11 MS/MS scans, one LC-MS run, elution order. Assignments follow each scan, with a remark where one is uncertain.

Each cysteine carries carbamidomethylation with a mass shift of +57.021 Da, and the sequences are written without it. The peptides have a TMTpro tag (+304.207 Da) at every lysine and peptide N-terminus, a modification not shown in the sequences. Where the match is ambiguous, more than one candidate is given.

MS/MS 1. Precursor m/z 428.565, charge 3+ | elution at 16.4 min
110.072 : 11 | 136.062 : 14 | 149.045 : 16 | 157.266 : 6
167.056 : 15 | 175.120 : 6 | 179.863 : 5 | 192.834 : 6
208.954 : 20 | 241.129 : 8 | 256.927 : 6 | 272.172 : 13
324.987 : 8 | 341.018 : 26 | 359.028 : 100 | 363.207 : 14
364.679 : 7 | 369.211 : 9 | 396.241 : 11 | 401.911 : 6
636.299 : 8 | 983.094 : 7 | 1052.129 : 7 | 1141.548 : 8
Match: unassigned
Neutral mass: 1282.673 Da

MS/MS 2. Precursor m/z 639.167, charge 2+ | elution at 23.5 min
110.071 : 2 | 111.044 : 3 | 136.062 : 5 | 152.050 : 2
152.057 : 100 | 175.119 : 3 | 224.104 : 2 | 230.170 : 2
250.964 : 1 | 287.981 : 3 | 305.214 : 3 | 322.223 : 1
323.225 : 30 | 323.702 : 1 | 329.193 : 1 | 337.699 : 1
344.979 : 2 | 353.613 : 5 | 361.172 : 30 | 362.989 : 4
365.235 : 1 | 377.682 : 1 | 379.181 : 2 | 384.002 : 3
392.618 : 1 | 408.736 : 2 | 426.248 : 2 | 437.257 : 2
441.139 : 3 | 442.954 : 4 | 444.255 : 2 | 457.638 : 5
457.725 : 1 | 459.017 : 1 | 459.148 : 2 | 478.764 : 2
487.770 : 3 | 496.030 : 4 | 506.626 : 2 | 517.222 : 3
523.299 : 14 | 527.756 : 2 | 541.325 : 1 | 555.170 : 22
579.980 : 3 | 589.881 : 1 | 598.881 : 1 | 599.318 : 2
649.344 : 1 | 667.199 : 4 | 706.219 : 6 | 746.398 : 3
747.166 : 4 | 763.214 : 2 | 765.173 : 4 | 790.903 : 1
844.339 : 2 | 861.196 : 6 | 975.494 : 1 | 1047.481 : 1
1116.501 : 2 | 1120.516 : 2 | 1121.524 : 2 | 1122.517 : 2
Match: no confident match
Neutral mass: 1276.319 Da

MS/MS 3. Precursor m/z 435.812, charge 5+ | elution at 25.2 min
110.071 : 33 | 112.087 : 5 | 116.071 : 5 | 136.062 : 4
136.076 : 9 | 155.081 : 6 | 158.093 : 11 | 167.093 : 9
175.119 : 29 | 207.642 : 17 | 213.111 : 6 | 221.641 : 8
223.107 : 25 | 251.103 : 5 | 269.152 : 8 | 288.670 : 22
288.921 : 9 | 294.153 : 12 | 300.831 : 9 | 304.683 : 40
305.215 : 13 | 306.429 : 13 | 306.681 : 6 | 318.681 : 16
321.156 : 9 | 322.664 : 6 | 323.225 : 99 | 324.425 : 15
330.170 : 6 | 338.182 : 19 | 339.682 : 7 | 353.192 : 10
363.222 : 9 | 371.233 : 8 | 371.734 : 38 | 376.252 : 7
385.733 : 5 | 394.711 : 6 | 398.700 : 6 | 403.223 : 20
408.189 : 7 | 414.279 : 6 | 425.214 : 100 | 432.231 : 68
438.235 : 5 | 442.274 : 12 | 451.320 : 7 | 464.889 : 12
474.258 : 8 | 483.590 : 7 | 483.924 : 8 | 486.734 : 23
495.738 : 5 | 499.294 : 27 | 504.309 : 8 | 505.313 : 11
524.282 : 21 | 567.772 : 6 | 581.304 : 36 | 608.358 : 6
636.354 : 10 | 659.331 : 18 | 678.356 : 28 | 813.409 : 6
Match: no confident match
Neutral mass: 2174.024 Da

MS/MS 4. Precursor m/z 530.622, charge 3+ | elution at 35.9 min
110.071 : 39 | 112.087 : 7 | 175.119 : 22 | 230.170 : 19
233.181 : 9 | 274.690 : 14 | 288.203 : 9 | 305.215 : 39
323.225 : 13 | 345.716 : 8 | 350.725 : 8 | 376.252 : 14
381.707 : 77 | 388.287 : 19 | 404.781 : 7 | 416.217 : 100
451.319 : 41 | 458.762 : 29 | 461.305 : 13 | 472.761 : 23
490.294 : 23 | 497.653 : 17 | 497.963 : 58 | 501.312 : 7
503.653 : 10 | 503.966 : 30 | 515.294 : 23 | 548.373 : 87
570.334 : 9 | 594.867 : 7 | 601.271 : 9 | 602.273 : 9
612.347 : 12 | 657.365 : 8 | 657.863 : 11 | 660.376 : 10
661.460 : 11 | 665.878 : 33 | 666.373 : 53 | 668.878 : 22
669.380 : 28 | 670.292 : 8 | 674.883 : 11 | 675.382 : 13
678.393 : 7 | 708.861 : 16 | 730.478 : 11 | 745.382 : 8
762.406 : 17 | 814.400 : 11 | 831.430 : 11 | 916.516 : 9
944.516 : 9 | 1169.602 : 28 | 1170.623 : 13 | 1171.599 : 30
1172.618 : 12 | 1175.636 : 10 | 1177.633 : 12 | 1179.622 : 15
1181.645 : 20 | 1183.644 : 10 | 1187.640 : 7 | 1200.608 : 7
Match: GREDS(+79.97)LPK (confidence 70%)
Neutral mass: 1588.844 Da
Peak labels: {"112.087": "immonium R-NH3", "274.690": "y2++", "305.215": "tag ion", "381.707": "b4++", "416.217": "b5-H3PO4++", "451.319": "y1", "472.761": "b6-H3PO4++", "497.963": "precursor-H3PO4+++", "501.312": "b2-NH3", "548.373": "y2", "661.460": "y3", "730.478": "y4-H3PO4", "745.382": "b4-NH3", "762.406": "b4", "831.430": "b5-H3PO4", "944.516": "b6-H3PO4"}

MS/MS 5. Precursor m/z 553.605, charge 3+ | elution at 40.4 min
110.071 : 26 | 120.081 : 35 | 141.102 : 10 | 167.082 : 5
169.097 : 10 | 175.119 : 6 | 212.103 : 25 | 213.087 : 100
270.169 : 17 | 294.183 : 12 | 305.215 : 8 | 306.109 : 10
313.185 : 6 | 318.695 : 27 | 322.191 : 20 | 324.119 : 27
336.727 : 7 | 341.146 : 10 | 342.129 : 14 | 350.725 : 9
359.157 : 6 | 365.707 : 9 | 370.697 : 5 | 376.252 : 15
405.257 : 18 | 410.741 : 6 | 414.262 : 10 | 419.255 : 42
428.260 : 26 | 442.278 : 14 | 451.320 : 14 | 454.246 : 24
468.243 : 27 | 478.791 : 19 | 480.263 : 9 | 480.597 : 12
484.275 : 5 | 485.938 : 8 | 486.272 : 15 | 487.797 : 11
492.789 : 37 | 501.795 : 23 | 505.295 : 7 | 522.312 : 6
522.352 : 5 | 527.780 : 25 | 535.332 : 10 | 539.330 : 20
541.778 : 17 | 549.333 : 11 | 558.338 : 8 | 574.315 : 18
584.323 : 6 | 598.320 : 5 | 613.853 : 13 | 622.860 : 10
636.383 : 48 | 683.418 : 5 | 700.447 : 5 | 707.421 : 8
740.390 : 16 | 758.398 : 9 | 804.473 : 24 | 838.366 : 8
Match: unknown
Neutral mass: 1657.793 Da

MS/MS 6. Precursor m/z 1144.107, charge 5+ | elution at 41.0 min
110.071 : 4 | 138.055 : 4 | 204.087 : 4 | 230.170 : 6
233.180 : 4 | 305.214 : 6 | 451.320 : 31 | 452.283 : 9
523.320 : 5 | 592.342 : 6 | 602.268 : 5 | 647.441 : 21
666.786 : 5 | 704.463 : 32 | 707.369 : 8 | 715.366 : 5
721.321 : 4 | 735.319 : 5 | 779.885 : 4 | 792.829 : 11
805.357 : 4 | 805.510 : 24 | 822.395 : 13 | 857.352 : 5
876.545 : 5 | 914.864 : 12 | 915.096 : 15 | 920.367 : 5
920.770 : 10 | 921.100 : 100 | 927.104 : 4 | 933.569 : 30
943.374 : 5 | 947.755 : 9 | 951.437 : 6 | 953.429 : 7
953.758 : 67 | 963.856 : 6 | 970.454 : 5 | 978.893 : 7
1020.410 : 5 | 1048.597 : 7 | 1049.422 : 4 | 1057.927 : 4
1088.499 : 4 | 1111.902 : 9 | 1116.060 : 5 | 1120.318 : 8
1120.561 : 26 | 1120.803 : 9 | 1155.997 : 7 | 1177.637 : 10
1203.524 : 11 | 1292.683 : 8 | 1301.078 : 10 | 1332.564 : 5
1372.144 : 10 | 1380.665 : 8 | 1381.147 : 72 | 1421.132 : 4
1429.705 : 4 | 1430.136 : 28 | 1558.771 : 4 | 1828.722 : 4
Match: no confident match
Neutral mass: 5715.499 Da

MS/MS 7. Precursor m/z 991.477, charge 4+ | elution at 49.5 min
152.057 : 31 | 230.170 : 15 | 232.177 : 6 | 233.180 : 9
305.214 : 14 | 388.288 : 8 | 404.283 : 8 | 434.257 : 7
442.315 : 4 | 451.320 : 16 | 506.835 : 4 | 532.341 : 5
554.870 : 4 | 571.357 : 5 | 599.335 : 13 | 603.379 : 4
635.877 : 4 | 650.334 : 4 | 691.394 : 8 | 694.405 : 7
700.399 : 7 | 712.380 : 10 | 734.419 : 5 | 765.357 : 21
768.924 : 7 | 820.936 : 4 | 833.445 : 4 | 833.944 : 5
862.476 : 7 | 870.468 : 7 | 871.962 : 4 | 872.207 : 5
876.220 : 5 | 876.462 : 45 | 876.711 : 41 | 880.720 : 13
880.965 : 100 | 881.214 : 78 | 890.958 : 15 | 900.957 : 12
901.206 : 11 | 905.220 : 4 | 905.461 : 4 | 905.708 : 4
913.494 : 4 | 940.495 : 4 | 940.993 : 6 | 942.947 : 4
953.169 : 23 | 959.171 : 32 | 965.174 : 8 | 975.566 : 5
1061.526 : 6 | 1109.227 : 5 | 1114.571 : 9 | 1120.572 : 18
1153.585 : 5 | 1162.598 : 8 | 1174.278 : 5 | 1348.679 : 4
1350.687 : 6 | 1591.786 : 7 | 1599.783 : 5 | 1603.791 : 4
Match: unidentified
Neutral mass: 3961.879 Da

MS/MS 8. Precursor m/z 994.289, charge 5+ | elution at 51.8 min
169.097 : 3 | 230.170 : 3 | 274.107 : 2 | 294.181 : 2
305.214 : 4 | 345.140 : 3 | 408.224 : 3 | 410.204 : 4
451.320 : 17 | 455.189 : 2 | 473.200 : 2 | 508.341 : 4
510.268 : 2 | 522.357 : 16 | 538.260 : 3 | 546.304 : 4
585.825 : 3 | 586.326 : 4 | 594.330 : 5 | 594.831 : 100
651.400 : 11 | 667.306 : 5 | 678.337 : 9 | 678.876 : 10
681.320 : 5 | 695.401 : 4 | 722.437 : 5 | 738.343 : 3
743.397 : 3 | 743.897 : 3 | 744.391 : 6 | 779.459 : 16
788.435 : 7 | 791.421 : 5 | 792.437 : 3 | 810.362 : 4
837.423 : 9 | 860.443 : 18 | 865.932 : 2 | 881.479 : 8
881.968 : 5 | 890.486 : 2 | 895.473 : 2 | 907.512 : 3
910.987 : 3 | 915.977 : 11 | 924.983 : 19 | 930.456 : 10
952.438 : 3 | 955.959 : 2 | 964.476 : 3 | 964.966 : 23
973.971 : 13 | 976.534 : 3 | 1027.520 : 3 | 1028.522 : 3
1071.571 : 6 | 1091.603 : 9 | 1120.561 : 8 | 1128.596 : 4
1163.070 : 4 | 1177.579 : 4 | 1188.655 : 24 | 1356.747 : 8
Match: unknown
Neutral mass: 4966.409 Da

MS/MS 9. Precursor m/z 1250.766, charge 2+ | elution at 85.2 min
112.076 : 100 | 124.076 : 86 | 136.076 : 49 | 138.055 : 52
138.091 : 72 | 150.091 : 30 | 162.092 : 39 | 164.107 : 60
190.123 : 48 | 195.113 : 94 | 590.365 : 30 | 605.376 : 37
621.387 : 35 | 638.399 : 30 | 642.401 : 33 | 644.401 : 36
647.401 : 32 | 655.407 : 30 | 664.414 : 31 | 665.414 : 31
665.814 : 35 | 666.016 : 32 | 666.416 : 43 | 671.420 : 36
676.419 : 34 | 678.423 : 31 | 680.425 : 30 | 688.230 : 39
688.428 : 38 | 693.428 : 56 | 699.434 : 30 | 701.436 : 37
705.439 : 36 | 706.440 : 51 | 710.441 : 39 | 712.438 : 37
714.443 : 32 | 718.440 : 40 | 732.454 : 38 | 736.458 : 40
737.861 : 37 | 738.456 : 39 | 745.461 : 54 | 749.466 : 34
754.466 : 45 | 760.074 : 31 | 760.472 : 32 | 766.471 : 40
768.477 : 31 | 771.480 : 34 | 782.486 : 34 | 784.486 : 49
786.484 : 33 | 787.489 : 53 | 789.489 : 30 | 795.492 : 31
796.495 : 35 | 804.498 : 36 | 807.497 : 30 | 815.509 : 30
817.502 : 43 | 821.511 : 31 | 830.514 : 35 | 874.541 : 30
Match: unknown
Neutral mass: 2499.517 Da

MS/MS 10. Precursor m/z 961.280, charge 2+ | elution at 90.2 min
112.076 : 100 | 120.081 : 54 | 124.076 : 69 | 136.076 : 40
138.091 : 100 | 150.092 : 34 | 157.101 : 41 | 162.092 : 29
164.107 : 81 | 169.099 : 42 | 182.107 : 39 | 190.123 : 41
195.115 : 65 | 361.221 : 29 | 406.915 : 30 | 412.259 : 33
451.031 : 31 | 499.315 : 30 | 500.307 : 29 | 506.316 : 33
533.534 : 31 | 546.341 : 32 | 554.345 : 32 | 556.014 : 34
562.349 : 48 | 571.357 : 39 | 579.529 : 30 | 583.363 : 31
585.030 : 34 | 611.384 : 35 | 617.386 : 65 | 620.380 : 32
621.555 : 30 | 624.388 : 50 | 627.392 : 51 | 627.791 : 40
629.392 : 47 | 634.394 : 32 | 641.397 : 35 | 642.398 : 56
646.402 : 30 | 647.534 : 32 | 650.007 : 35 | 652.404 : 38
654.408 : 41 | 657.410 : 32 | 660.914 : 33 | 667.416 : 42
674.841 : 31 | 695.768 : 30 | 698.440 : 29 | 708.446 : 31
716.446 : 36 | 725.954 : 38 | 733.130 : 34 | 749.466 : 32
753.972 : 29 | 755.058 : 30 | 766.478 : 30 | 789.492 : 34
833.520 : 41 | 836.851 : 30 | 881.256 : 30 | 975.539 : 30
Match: none found
Neutral mass: 1920.545 Da

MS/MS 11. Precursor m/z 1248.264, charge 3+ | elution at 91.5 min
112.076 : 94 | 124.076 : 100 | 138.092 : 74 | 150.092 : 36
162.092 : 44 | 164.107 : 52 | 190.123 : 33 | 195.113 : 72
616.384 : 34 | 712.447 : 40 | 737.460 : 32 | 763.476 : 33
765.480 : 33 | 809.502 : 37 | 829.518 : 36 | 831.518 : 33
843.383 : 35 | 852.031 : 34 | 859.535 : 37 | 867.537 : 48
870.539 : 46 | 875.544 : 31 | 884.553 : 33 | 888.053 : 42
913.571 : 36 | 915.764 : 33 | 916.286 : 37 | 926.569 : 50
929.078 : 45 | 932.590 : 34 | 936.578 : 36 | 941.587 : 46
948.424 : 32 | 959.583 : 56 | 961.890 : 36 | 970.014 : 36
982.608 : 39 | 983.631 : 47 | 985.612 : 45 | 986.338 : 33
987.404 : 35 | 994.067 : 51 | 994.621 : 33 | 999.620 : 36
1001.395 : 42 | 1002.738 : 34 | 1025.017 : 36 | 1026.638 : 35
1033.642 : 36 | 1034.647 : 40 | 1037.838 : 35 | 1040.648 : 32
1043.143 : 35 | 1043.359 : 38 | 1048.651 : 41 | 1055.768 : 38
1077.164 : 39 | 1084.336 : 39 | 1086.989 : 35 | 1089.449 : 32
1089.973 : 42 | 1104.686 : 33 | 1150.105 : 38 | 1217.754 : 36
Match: no reliable match
Neutral mass: 3741.770 Da

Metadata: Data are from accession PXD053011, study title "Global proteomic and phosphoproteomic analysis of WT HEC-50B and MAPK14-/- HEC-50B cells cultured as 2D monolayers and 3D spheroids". In terms of species, the sample is from Homo sapiens. Recorded for this sample: strain: HEC-50B; material: cells; time: 12 days culture; extract: phosphopeptides (Fe-NTA enrichment); mixed conditions: wild type and MAPK14 knockout, 2D monolayer and 3D spheroid; fraction: 4. Digested with trypsin. Peptides were fragmented with HCD and the spectra were recorded on Orbitrap Exploris 480.